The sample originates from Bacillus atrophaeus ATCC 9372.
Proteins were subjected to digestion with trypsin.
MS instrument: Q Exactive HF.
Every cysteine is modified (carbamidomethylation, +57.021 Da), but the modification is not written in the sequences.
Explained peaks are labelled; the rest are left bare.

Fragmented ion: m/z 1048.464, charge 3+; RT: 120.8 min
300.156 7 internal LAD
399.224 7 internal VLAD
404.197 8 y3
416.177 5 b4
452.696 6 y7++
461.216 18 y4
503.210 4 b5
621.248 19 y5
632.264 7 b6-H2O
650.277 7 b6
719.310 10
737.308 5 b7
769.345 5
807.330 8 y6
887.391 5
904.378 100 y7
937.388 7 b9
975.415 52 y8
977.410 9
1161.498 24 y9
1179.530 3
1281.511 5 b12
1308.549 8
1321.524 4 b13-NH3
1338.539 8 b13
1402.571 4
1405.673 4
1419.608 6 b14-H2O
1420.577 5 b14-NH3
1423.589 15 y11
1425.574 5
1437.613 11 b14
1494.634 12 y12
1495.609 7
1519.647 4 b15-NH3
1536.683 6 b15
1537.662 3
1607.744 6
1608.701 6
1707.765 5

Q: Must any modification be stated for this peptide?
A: The answer is no.

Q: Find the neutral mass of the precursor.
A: A neutral mass of 3142.370 Da follows from (m/z − 1.00728) × 3.

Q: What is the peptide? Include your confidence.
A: ATDQSFSAETNEGVVLADFWAPWCGPCK
Assignment confidence: high, 99%

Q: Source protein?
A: Thioredoxin (BATR1942_12010, A0ABM5LZH4), residues 6 to 33.